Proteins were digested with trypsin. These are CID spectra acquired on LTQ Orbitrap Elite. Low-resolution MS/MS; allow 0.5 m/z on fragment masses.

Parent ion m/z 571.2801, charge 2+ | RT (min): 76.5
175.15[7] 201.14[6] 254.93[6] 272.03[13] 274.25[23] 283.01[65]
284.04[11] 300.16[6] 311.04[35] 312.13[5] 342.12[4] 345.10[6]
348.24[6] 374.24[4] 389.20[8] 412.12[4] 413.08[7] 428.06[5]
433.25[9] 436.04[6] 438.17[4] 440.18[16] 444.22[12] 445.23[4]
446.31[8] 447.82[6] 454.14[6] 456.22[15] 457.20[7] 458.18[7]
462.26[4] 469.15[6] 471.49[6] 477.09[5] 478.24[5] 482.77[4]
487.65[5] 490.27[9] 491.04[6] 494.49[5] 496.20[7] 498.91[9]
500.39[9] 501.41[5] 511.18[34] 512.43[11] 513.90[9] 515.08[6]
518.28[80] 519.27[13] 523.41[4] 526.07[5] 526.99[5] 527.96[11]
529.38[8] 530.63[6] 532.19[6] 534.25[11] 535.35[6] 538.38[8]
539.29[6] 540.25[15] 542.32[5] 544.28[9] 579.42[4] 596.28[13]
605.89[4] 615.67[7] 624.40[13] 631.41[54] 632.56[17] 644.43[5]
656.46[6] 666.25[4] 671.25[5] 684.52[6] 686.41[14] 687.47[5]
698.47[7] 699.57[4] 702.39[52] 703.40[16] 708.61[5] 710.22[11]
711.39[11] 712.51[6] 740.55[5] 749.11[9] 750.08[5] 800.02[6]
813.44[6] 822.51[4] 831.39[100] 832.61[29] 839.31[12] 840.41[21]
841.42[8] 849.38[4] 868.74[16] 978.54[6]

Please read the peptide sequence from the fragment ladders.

A precursor at m/z 571.2801 with charge 2+ means a neutral mass of 1140.546 Da.

In the y series, reading runs from the C-terminus and begins at water plus a proton (19.018):
y1 175.15: +156.13 = R
y2 274.25: +99.10 = V
y3 389.20: +114.95 = D
y4 518.28: +129.08 = E
y5 631.41: +113.13 = L/I
y6 702.39: +70.98 = A
y7 831.39: +129.00 = E
y8 978.54: +147.15 = F
MH+ exceeds the last y ion by 163.01, corresponding to Y

Reading the b ions from the N-terminus, with a proton (1.007) as the start:
b2 311.04: +310.03 = possibly F + Y, or M(+15.99) + Y (order not shown)
b3 440.18: +129.14 = E
b4 511.18: +71.00 = A
b5 624.40: +113.22 = L/I

Match: YFEAIEDVR, calculated mass 1140.545 Da. Telling L from I takes more than these masses.

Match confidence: 99%
Assignments: 175.15 [y1+] | 274.25 [y2+] | 283.01 [a2+] | 311.04 [b2+] | 389.20 [y3+] | 412.12 [a3+] | 440.18 [b3+] | 511.18 [b4+] | 518.28 [y4+] | 519.27 [y4+ 13C] | 596.28 [a5+] | 624.40 [b5+] | 631.41 [y5+] | 632.56 [y5+ 13C] | 702.39 [y6+] | 703.40 [y6+ 13C] | 813.44 [y7-H2O+] | 831.39 [y7+] | 840.41 [a7+] | 978.54 [y8+]